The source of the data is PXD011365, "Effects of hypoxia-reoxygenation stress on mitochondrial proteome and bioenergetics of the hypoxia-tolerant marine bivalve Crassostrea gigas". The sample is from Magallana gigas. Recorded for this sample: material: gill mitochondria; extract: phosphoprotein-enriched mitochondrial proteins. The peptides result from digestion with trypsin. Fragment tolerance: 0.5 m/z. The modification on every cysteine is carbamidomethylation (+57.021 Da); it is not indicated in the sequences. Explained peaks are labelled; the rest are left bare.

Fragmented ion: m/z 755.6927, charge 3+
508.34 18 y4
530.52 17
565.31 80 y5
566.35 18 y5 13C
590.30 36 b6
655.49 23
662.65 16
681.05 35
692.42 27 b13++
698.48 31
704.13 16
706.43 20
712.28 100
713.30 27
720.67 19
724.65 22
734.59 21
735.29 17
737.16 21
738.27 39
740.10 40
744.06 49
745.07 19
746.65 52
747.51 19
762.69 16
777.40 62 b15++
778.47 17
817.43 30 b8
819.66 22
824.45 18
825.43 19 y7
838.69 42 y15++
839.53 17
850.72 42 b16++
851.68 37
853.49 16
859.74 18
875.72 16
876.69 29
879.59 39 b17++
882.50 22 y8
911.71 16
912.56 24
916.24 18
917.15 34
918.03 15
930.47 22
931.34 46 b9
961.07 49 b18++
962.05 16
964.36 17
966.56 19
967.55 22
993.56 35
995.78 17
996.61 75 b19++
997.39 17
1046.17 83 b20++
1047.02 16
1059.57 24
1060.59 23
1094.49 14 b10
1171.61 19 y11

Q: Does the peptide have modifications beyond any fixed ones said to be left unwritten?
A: No, none to report.

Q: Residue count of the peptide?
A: Length: 21 residues.

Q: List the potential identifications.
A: CSATGININYSDSGLFGYAVR [99%]

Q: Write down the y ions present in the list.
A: y4, y5, y7, y8, y11 and y15.